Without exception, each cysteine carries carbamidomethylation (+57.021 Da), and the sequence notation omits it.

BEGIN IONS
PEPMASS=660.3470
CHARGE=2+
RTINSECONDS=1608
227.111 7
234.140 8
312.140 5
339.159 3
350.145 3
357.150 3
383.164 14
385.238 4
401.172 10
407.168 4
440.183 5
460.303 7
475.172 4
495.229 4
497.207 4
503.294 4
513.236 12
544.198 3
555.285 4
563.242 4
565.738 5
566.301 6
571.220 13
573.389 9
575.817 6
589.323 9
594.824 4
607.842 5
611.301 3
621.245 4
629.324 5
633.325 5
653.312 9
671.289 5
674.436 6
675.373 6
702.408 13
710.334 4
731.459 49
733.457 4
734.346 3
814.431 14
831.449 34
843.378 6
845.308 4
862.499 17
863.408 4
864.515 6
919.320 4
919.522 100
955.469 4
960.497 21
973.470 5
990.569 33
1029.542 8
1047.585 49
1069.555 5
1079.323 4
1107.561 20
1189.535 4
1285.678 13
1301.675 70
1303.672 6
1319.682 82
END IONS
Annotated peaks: 234.140 y2 +SK, 460.303 y4 +LI, 573.389 y5 +L, 674.436 y6 +T, 731.459 y7 +G, 862.499 y8 +M, 919.522 y9 +G, 990.569 y10 +A, 1047.585 y11 +G, 401.172 b6, 973.470 b12, 566.301 y12-NH3^2, 594.824 y13-NH3^2, 383.164 b6-H2O, 440.183 b7-H2O, 571.220 b8-H2O, 955.469 b12-H2O, 1319.682 precursor, 385.238 internal GTLL
Proposed sequence: GGGTGAGMGTLLISK
Match probability: 0.99
Precursor mass error: -9.1 ppm | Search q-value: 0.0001 | Observed mass: 1318.679 Da | Peptide ends: one end was not made by the enzyme

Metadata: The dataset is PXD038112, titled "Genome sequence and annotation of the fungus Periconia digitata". The sample was sourced from Periconia digitata. Sample conditions: strain: Y3 (CNCM I-4278); material: mycelium. Proteins were cut into peptides with trypsin. MS/MS acquired on timsTOF Pro.